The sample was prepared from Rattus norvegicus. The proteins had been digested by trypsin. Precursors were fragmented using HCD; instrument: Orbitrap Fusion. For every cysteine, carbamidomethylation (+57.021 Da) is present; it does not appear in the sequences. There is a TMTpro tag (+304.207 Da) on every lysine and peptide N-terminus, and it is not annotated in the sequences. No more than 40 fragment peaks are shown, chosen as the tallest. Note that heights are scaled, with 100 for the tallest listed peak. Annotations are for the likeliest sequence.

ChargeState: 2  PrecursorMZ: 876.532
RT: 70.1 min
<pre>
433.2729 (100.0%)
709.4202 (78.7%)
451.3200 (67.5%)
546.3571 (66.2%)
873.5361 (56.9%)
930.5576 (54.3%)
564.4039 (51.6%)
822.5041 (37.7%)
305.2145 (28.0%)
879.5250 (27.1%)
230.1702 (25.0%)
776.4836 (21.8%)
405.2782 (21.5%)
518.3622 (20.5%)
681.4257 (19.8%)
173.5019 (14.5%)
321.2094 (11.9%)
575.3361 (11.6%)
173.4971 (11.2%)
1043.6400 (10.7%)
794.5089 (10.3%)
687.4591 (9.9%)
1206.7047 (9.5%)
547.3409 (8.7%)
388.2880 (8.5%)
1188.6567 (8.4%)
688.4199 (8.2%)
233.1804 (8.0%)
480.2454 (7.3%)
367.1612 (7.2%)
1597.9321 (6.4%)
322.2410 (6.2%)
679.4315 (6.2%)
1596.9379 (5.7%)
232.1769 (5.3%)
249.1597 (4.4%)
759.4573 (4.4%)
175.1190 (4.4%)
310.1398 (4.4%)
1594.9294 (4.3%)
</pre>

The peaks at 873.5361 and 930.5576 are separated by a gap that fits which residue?
The step is 57.0215; glycine (G) has residue mass 57.0215 and matches it.

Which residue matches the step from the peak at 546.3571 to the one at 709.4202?
Here the gap is 163.0631, a match for tyrosine (Y) with its residue mass of 163.0633.

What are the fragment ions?
451.3200	y1 +K
564.4039	y2 +I
679.4315	y3 +D
776.4836	y4 +P
873.5361	y5 +P
930.5576	y6 +G
1043.6400	y7 +I
1206.7047	y8 +Y
433.2729	b1 +Q
546.3571	b2 +I
709.4202	b3 +Y
822.5041	b4 +I
879.5250	b5 +G
1188.6567	b8 +PPD
759.4573	y4-NH3
405.2782	a1
518.3622	a2
681.4257	a3
794.5089	a4
310.1398	int(PPD)
367.1612	int(GPPD)
305.2145	cleaved tag

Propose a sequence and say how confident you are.
QIYIGPPDIK
How sure: almost certain

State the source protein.
AFG3 (ATPase family gene 3)-like 1 (Afg3l1, A0A8I6GMC1), residues 482 to 491; the same sequence is also encoded elsewhere (other genes: 1).

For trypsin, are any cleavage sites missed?
Missed cleavages: none.

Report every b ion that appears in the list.
b1, b2, b3, b4, b5 and b8.